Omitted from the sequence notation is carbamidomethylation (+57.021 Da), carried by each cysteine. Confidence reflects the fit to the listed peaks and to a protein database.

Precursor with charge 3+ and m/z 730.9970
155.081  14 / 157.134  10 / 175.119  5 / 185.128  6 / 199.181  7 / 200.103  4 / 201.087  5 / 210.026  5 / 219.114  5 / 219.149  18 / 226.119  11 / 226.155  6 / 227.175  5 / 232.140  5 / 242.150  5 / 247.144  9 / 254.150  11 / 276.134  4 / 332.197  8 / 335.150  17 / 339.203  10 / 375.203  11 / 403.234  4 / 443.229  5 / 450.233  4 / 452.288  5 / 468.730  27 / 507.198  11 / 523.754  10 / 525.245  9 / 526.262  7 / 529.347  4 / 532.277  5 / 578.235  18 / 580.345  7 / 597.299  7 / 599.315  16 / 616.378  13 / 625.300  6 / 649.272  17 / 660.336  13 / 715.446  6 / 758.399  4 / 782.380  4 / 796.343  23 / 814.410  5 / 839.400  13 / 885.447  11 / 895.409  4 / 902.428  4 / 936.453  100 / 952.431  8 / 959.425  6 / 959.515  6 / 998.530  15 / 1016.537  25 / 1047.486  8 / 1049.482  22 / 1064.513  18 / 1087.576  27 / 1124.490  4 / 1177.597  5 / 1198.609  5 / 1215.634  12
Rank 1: AEYGQYETSIPGVFAAGDCR
Match confidence: confident, 99%
Modifications: only the fixed ones; Monoisotopic mass: 2189.9688 Da; Cleavages seen: 11 of 19; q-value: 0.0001
Peak identities: 175.119 is y1, 335.150 is y2, 507.198 is y4, 578.235 is y5, 649.272 is y6, 796.343 is y7, 895.409 is y8, 952.431 is y9, 1049.482 is y10, 525.245 is y10++, 625.300 is y12++, 201.087 is b2, 1124.490 is b10-H2O, 200.103 is internal AAG, 254.150 is internal PGV, 375.203 is internal GVFA

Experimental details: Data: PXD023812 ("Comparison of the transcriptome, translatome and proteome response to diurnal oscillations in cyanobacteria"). Taxonomy: Synechocystis sp. PCC 6803 substr. GT-I. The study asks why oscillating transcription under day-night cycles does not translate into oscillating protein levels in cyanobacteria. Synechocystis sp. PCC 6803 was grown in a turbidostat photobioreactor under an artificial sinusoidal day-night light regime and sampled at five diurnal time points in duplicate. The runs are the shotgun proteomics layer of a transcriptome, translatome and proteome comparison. Conditions of this sample: strain: PCC 6803 substrain GT-I; material: cells; medium: BG-11; setting: turbidostat photobioreactor, artificial day-night light regime, 7% CO2. The enzyme used for digestion was trypsin. Fragment spectra were generated by HCD and measured on Q Exactive HF.